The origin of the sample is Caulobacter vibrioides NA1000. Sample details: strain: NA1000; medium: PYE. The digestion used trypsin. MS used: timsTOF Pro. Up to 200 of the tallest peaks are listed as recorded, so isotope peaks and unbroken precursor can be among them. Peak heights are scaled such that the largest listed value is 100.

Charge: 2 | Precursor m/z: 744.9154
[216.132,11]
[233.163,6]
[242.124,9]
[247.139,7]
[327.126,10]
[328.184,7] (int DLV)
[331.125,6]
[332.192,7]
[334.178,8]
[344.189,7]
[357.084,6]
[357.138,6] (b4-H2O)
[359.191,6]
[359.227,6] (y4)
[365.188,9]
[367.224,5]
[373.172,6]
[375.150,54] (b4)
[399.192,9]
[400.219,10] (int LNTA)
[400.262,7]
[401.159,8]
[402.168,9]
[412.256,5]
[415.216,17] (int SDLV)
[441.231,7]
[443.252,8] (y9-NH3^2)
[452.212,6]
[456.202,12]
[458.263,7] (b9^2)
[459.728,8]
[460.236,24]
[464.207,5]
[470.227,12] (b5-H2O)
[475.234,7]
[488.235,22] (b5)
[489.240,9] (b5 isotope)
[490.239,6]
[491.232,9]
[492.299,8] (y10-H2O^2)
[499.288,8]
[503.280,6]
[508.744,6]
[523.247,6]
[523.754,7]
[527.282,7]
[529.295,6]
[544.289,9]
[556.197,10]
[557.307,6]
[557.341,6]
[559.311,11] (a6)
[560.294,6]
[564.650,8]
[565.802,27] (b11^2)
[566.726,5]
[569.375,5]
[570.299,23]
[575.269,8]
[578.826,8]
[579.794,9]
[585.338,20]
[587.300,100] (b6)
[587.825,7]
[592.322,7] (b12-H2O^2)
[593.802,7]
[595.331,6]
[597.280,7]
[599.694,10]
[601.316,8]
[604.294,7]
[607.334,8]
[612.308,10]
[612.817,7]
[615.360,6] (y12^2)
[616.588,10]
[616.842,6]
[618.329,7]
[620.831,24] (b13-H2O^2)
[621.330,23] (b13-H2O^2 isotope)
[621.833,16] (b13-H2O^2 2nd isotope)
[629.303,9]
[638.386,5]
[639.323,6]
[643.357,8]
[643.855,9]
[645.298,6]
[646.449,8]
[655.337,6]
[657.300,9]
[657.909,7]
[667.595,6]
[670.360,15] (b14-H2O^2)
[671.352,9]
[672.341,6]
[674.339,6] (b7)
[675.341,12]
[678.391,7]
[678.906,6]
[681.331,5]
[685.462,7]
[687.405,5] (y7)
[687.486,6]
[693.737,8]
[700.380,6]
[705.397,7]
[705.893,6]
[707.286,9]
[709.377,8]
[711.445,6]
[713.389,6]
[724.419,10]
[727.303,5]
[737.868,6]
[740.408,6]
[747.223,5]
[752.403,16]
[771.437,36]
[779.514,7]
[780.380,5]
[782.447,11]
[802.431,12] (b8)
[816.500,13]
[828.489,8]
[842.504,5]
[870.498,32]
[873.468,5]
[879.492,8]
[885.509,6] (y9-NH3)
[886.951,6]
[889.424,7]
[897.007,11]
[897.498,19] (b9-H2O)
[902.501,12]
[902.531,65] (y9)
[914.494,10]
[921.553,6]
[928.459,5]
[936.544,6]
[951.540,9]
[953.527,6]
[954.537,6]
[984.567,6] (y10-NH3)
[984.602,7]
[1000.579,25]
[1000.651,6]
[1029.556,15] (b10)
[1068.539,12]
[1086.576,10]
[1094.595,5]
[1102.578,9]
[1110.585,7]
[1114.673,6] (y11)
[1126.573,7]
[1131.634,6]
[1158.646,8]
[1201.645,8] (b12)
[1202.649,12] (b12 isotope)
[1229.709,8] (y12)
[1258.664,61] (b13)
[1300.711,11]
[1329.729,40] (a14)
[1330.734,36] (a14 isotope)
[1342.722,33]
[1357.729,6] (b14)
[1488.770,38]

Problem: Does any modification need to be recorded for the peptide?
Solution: No, none to report.

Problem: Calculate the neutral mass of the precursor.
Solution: 1487.816 Da, i.e. (m/z − 1.00728) × 2.

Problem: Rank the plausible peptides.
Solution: TASDLVSKLNTAGVL (very strong)

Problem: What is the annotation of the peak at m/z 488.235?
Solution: At m/z 488.235 the ion is b5, which denotes the first 5 residues (TASDL), charge 1+.

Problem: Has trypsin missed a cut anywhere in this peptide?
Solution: After K8; 1 in total.

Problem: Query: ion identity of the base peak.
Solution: You are looking at b6 at m/z 587.300, which corresponds to the first 6 residues (TASDLV), charge 1+.